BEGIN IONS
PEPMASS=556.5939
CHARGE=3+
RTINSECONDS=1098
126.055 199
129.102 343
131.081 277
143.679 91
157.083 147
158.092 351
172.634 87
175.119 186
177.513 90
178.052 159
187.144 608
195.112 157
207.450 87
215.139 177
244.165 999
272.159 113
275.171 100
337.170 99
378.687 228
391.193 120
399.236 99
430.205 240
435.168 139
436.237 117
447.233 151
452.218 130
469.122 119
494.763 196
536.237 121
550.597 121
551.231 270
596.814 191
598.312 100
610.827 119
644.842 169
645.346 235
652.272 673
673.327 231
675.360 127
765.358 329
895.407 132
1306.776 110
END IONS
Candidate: (+57.02)-RTDKDTEITC(+57.02)SER
Assignment confidence: uncertain, 50%
Close rivals: RTD(+57.02)KDTEITC(+57.02)SER (outside chance, 15%)
The doubt is over which residue is modified.
Interpreted peaks, assuming the first: 158.092 [b2^2+], 175.119 [y1], 337.170 [b5^2+], 378.687 [b6-H2O^2+], 391.193 [y3], 430.205 [b3], 452.218 [b7^2+], 550.597 [prec-H2O^3+], 551.231 [y4], 652.272 [y5], 673.327 [b5], 765.358 [y6]

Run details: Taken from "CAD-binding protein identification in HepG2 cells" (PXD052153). Species sampled: Homo sapiens. Proteins were proteolysed with trypsin. Acquisition: HCD on Q Exactive.